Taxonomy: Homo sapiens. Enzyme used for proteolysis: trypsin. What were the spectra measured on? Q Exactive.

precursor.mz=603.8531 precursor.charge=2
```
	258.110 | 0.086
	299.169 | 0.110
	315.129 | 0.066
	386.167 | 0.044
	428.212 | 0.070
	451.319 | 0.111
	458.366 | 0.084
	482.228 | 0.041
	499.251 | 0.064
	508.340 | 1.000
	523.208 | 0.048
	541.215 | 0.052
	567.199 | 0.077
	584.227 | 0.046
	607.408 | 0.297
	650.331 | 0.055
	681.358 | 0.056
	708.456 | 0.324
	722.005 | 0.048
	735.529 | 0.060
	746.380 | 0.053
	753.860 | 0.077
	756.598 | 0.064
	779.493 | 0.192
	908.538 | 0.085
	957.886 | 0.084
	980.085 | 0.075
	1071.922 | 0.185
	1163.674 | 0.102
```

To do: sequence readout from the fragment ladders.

From precursor m/z 603.8531 and charge 2+, the neutral mass comes to 1205.692 Da.

In the y series, reading runs from the C-terminus and begins at water plus a proton (19.018):
y1 451.319: +432.301 = K(+304.21)
y2 508.340: +57.021 = G
y3 607.408: +99.068 = V
y4 708.456: +101.048 = T
y5 779.493: +71.037 = A
y6 908.538: +129.045 = E
From the final y ion to the whole peptide (MH+): 298.16 = a gap (residues unknown)

Take a proton (1.007) as the start and read the b series from the N-terminus:
b 299.169: +298.162 = a gap (residues unknown)
b 428.212: +129.043 = E
b 499.251: +71.039 = A

Putting the steps together: [298.162 Da]EATVGK[TMTpro]. This is not a full sequence.

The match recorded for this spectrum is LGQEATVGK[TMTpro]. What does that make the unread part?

- LGQ: calculated 298.164, observed 298.162
Whole peptide: calculated 1205.694 Da, measured 1205.692.

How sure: 99%
Fragment assignments: 258.11: internal-QE; 299.17: b(3); 315.13: internal-GQE; 386.17: internal-GQEA; 428.21: b(4); 451.32: y(1); 482.23: b(5)-NH3; 499.25: b(5); 508.34: y(2); 607.41: y(3); 681.36: b(7)-H2O; 708.46: y(4); 779.49: y(5); 908.54: y(6)